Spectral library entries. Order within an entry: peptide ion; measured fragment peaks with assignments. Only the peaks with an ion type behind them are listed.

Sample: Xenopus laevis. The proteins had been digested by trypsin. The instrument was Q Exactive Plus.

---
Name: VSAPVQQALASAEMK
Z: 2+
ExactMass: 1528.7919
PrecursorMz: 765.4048
mz: [147.112, 169.097, 169.133, 197.128, 240.134, 278.153, 325.187, 524.278, 565.263, 636.301, 636.831, 749.375, 820.415, 948.476, 1059.503, 1076.529, 1272.645]
intensity: [20, 63, 100, 35, 35, 62, 70, 27, 27, 59, 62, 34, 89, 36, 67, 70, 31]
ann: ["y1", "b2-H2O", "internal PV-CO", "internal PV", "b3-H2O", "y2", "internal PVQ", "internal PVQQA", "y5", "y6", "y12²⁺", "y7", "y8", "y9", "y10-NH3", "y10", "y12"]
Chance of being right: 99%

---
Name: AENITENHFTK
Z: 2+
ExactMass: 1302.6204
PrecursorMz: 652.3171
mz: [102.055, 110.071, 147.112, 173.092, 201.087, 248.160, 315.129, 532.284, 775.362, 876.421, 989.496]
intensity: [12, 9, 14, 73, 75, 11, 52, 11, 13, 100, 16]
ann: ["immonium E", "immonium H", "y1", "a2", "b2", "y2", "b3", "y4", "y6", "y7", "y8"]
Chance of being right: 99%

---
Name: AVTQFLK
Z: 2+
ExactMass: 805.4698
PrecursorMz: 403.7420
mz: [72.081, 74.061, 84.045, 84.081, 86.097, 120.081, 129.102, 130.086, 143.118, 147.112, 171.112, 230.113, 260.196, 377.182, 394.736, 407.265, 535.324, 636.369]
intensity: [67, 3, 2, 8, 16, 9, 22, 6, 100, 15, 21, 29, 6, 19, 2, 14, 2, 29]
ann: ["immonium V", "immonium T", "immonium Q-NH3", "immonium K-NH3", "immonium L/I", "immonium F", "y1-H2O", "y1-NH3", "a2", "y1", "b2", "internal TQ", "y2", "internal TQF", "parent-H2O²⁺", "y3", "y4", "y5"]
Chance of being right: 98%

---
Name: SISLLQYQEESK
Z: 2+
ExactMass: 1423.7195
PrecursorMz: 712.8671
mz: [129.102, 173.128, 201.123, 242.148, 270.144, 288.153, 383.227, 620.289, 783.349, 911.413, 1024.490]
intensity: [9, 100, 40, 11, 28, 16, 24, 12, 26, 14, 16]
ann: ["y1-H2O", "a2", "b2", "internal LQ", "b3-H2O", "b3", "b4-H2O", "y5", "y6", "y7", "y8"]
Chance of being right: 99%